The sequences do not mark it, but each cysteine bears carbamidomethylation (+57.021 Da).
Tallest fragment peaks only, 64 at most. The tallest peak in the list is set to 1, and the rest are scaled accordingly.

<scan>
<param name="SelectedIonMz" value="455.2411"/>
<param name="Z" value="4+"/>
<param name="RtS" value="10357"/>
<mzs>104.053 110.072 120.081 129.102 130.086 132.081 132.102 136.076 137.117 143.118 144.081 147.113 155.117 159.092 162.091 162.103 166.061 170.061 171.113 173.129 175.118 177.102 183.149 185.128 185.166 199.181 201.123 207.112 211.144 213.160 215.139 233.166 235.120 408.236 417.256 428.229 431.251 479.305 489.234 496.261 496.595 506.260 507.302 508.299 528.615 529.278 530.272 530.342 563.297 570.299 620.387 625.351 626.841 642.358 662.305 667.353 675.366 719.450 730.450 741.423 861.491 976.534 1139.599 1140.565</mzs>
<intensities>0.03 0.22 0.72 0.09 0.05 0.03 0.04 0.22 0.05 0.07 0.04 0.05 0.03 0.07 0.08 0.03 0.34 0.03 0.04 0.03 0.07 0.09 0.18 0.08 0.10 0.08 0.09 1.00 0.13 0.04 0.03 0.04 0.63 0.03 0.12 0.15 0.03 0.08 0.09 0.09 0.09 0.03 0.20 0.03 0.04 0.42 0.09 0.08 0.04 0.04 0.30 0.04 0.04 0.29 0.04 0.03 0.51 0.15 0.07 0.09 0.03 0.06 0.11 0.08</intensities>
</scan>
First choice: SFPHPLYDMSLLKNR (0.99)
PTMs: none
Calculated mass: 1816.9294 Da
Error: +3.2 ppm
Explained intensity: 57%
Bond coverage: 11 of 14
Residues the ladder does not order: S1-F2, S10-L11, K13-N14
Identified fragments: 104.05 Imm-M, 110.07 Imm-H, 120.08 Imm-F, 136.08 Imm-Y, 173.13 SL-CO internal, 175.12 y_1, 183.15 PL-CO internal, 201.12 SL internal, 207.11 a_2, 211.14 PL internal, 235.12 PH internal, 417.26 y_3, 431.25 y_7(2+), 489.23 PLYD internal, 496.26 y_12(3+), 496.60 y_12(3+) M+1, 528.62 y_13(3+), 530.34 y_4, 570.30 y_9(2+), 626.84 y_10(2+), 675.37 y_11(2+), 730.45 y_6, 861.49 y_7, 976.53 y_8, 1139.60 y_9

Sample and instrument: Taxonomy: Homo sapiens. Conditions of this sample: material: prostate tissue (FFPE); method: Super-SILAC spike-in, Q Exactive; extract: whole cell protein extract, FASP, SAX fractionated. Ion dissociation was performed by HCD.